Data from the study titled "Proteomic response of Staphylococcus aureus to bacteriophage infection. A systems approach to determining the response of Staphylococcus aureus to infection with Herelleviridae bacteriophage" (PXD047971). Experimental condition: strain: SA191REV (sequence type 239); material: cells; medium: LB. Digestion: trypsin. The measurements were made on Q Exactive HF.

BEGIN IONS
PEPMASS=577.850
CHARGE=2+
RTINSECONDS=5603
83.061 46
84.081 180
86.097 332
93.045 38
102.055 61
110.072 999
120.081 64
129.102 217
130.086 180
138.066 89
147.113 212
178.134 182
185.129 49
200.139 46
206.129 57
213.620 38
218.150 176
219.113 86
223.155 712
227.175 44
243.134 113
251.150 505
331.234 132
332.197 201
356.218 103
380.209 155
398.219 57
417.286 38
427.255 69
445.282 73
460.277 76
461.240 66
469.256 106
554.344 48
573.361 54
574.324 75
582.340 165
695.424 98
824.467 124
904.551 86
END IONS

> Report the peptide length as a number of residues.
Peptide length = 10 residues.

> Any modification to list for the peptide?
Negative.

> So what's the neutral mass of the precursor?
1153.685 Da, which is the difference m/z − 1.00728 multiplied by 2.

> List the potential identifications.
HLFALLELAK, near certain

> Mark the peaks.
y1 +K 147.113, y2 +A 218.150, y3 +L 331.234, y4 +E 460.277, y5 +L 573.361, y8 +FAL 904.551, b2 +HL 251.150, b3 +F 398.219, b4 +A 469.256, b5 +L 582.340, b6 +L 695.424, b7 +E 824.467, y1-H2O 129.102, y1-NH3 130.086, y2-H2O 200.139, b3-H2O 380.209, a2 223.155, a5 554.344, internal AL 185.129, internal FA 219.113, internal LL 227.175, internal LE 243.134, internal LFA 332.197, internal LLE 356.218, internal ALLE 427.255, internal LFAL 445.282, immonium K-NH3 84.081, immonium L/I 86.097, immonium E 102.055, immonium H 110.072, immonium F 120.081

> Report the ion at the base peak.
The signal at m/z 110.072 corresponds to immonium H, namely the immonium ion of histidine.